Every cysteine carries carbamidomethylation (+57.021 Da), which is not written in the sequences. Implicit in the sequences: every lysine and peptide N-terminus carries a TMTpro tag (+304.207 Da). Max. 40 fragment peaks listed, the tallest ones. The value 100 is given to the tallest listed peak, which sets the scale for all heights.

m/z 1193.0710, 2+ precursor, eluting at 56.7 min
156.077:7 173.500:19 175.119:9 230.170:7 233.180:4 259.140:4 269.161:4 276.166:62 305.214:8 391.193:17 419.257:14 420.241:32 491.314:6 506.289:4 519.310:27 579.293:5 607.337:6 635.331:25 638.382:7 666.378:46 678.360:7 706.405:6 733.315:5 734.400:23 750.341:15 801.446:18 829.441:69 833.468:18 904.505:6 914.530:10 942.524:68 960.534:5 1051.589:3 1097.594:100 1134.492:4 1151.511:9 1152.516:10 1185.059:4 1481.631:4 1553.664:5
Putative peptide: NSEVVAGTGDQCLPFDDTR
Est. probability: 0.99
Molecular formula: C93[13C]7H158N26[15N]2O37S | Precursor error: +1.5 ppm | Matched intensity: 35% | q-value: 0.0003
Assignments: y2 276.166, b3 635.331, b4 734.400, b5 833.468, y3 391.193, y6 750.341, b1 419.257, y9 M+1 1152.516, y9 1151.511, y1 175.119, cleaved tag 305.214, b6 904.505, a3 607.337, a4 706.405, y6-NH3 733.315, y13 1481.631, b2 506.289, y2-NH3 259.140, y9-NH3 1134.492

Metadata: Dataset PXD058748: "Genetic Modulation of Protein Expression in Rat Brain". The sample originates from Rattus norvegicus. Conditions of this sample: material: whole brain. Cleaved with trypsin. Fragmentation by HCD; spectra measured on Orbitrap Fusion.